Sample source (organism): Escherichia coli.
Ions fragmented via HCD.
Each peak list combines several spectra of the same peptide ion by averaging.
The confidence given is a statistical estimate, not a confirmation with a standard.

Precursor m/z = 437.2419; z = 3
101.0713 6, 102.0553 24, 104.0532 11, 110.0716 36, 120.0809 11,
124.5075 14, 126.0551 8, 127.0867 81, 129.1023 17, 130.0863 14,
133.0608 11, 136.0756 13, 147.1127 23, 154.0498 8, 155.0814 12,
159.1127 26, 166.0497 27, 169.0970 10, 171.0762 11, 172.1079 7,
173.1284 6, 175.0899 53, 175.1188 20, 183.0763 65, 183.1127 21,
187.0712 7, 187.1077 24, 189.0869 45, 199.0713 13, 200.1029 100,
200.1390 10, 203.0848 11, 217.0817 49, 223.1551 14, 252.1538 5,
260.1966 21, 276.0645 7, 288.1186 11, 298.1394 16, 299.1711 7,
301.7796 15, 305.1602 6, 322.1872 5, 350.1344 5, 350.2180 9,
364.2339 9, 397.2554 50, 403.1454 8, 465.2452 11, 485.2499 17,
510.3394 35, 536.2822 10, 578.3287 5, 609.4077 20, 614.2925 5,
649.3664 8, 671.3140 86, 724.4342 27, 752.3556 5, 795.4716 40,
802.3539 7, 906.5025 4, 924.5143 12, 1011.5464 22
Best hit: AQVSEADVIHLK
Conf.: 99%
PTMs: none | Theoretical neutral mass: 1308.7038 Da | Protein's organism: Escherichia coli | Residues the ladder does not order: A1-Q2
Matched peaks: 101.0713 is immonium Q, 102.0553 is immonium E, 110.0716 is immonium H, 129.1023 is y1-H2O, 130.0863 is y1-NH3, 147.1127 is y1, 172.1079 is a2, 183.0763 is b2-NH3, 200.1029 is b2, 260.1966 is y2, 288.1186 is int SEA, 299.1711 is b3, 350.2180 is int VIH, 364.2339 is int IHL, 397.2554 is y3, 403.1454 is int SEAD, 465.2452 is int DVIH, 510.3394 is y4, 609.4077 is y5, 724.4342 is y6, 795.4716 is y7, 906.5025 is y8-H2O, 924.5143 is y8, 1011.5464 is y9